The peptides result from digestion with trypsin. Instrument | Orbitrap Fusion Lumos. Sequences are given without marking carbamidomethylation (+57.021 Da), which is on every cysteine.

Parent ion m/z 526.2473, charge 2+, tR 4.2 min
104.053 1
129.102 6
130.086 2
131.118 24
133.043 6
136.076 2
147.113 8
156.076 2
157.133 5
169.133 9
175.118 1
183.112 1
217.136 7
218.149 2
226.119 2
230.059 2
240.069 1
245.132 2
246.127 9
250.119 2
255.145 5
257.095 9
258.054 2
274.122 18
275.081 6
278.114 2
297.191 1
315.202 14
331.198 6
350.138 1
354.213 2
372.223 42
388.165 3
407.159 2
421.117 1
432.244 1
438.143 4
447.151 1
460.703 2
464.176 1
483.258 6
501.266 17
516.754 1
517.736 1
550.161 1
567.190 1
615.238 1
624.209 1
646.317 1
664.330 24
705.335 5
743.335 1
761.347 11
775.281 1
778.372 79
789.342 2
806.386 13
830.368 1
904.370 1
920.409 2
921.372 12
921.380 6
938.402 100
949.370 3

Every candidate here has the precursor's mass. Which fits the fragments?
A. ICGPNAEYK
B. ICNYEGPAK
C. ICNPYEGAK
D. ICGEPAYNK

Choice B (ICNYEGPAK). Match counts for b and y ions: 4 for A, 10 for B, 7 for C and 4 for D.

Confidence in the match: 99%
Fragment annotation: y1-H2O = 129.102, y1-NH3 = 130.086, immonium C(cam) = 133.043, immonium Y = 136.076, y1 = 147.113, y2 = 218.149, internal GPA = 226.119, a2 = 246.127, internal NY-CO = 250.119, b2 = 274.122, internal CN = 275.081, internal NY = 278.114, y3-H2O = 297.191, y3 = 315.202, y4-H2O = 354.213, y4 = 372.223, b3 = 388.165, internal CNY = 438.143, y8-H2O++ = 460.703, internal NYEG = 464.176, y5-H2O = 483.258, y5 = 501.266, p-NH3++ = 517.736, internal CNYE = 567.190, y6-H2O = 646.317, y6 = 664.330, y7-NH3 = 761.347, y7 = 778.372, y8-NH3 = 921.380, y8 = 938.402